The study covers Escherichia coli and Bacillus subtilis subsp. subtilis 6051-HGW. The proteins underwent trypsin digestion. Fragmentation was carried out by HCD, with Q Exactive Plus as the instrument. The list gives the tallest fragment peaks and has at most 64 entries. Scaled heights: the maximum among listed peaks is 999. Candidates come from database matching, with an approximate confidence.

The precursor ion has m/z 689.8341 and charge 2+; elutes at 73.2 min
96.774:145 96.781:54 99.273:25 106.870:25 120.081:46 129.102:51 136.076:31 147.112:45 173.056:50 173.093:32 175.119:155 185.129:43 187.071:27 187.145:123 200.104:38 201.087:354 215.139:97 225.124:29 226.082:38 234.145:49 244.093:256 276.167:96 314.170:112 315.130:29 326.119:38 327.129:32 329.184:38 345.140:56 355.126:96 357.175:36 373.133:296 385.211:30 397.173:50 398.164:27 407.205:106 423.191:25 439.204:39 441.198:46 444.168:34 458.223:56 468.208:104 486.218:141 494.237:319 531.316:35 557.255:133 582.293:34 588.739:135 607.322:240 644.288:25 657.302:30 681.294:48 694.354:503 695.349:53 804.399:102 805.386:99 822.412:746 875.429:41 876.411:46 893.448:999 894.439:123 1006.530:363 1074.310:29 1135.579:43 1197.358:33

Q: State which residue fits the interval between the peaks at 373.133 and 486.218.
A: The separation is 113.085, consistent with leucine or isoleucine (L/I) at residue mass 113.084.

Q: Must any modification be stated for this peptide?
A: No modification to report.

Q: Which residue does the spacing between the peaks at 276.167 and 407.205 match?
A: Gap: 131.038 | Match: methionine (M) | Residue mass: 131.040

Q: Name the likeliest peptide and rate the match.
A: GDAELAQSISMTR, 99%

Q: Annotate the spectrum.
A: 173.056 b2, 173.093 internal AE-CO, 175.119 y1, 185.129 internal LA, 187.071 internal DA, 200.104 internal AQ, 201.087 internal AE, 226.082 b3-H2O, 244.093 b3, 276.167 y2, 314.170 internal AEL, 329.184 internal QSI, 345.140 a4, 355.126 b4-H2O, 373.133 b4, 385.211 internal AELA, 407.205 y3, 458.223 a5, 468.208 b5-H2O, 486.218 b5, 494.237 y4, 557.255 b6, 607.322 y5, 694.354 y6, 804.399 y7-H2O, 805.386 y7-NH3, 822.412 y7, 893.448 y8, 1006.530 y9, 1135.579 y10

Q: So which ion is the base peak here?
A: mz=893.448; ion=y8; description=the last 8 residues (AQSISMTR), charge 1+

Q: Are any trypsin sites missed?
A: No site was missed.

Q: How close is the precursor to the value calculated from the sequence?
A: Since the calculated m/z is 689.8352, the error works out to -1.6 ppm.

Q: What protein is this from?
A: Biotin carboxylase (accC, Q8X9B6, Escherichia coli), residues 174 to 186.